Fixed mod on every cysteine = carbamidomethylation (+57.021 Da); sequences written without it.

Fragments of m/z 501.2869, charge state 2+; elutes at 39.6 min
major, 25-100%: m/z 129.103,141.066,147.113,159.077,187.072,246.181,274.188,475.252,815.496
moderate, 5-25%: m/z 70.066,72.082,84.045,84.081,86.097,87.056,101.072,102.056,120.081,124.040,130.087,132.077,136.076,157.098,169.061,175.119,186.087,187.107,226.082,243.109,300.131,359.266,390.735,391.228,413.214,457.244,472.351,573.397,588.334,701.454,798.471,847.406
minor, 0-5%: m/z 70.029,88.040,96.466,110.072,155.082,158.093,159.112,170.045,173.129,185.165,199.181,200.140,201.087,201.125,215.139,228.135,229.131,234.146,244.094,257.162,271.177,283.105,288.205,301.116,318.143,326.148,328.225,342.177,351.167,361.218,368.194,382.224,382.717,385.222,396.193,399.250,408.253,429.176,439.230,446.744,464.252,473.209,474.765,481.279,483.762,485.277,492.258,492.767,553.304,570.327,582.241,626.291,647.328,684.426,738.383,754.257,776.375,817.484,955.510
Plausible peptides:
  GENQTLIVK | 99%
Modified residues: none; Calculated mass: 1000.5553 Da; Precursor mass error: +3.9 ppm; Explained intensity: 52%; Bond coverage: 7 of 8; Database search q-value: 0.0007; Protein match: Uncharacterized protein (WBGene00281265, A0A2A6BHI7); Protein positions: 1080-1088; Stretches of unproven order: G1-E2
Ion assignments: 72.082 is imm(V), 84.045 is imm(E-H2O), 84.081 is imm(K-NH3), 86.097 is imm(L/I), 87.056 is imm(N), 101.072 is imm(Q), 102.056 is imm(E), 129.103 is y1-H2O, 130.087 is y1-NH3, 147.113 is y1, 159.077 is a2, 169.061 is b2-H2O, 187.072 is b2, 215.139 is internal-TL, 226.082 is internal-EN-H2O, 243.109 is internal-NQ, 244.094 is internal-EN, 246.181 is y2, 283.105 is b3-H2O, 301.116 is b3, 328.225 is internal-TLI, 359.266 is y3, 399.250 is y7-H2O^2, 408.253 is y7^2, 429.176 is b4, 457.244 is internal-NQTL, 472.351 is y4, 492.767 is precursor-NH3^2, 573.397 is y5, 684.426 is y6-NH3, 701.454 is y6, 738.383 is b7-H2O, 798.471 is y7-NH3, 815.496 is y7

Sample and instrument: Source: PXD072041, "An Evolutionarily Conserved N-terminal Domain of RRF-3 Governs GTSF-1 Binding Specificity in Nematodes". The study's record names Caenorhabditis briggsae and Pristionchus pacificus. Sample details: material: whole animals (gravid adults); genotype: wild type; treatment: IgG control (rabbit IgG); time: adult; extract: immunoprecipitation. The enzyme used for digestion was trypsin. Instrument and fragmentation method: Q Exactive Plus, HCD.